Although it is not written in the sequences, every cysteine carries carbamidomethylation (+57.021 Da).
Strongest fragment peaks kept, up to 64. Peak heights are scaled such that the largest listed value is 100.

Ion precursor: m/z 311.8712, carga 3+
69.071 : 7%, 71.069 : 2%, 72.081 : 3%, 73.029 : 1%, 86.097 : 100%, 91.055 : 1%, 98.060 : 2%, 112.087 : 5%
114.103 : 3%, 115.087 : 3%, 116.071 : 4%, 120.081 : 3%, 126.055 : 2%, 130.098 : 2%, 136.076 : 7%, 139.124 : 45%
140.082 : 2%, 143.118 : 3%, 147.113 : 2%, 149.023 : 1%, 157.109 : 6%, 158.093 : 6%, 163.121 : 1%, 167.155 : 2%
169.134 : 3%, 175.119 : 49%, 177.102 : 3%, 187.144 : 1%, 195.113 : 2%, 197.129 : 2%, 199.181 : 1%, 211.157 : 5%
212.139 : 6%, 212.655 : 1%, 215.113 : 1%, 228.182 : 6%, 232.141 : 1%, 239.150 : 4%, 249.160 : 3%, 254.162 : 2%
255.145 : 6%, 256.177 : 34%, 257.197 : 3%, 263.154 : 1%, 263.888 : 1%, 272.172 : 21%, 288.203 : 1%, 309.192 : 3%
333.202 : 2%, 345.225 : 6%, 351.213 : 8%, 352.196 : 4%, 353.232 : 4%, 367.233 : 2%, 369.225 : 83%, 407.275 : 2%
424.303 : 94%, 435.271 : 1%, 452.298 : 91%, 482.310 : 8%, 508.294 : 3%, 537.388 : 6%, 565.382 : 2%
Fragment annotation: 86.097: imm L/I; 424.303: a4; 452.298: b4; 369.225: y3; 175.119: y1; 256.177: b2; 272.172: y2; 351.213: y3-18; 482.310: y4; 228.182: a2; 255.145: y2-17; 157.109: y1-18; 158.093: y1-17; 537.388: a5; 112.087: imm R-17; 352.196: y3-17; 239.150: b2-17; 353.232: b3; 169.134: internal-VP-28; 72.081: imm V; 120.081: b2-17^2; 565.382: b5; 195.113: internal-PP; 197.129: internal-VP; 254.162: y2-18; 435.271: b4-17
Suggested sequence: RVPVIPPR (99%)
Mods: none; Chemical formula: C43H76N14O9; Precursor mass error: -0.2 ppm; Matched intensity: 80%; Bond coverage: 6 of 7; From protein: Prolargin (Prelp, Q9JK53); Residues: 92-99; Species: Mus musculus

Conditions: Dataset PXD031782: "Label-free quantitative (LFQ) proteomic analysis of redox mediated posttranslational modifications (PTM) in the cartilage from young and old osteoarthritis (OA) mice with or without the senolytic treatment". Biological source: Mus musculus. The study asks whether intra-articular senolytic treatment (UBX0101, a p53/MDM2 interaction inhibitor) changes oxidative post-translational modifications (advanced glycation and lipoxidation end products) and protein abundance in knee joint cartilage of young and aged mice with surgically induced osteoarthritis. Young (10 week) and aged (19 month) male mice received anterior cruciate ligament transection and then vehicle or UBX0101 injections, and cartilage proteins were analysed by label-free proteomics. Recorded for this sample: strain: C57BL/6; material: knee joint cartilage; health: osteoarthritis (anterior cruciate ligament transection). Digested with trypsin. Instrument = Q Exactive HF.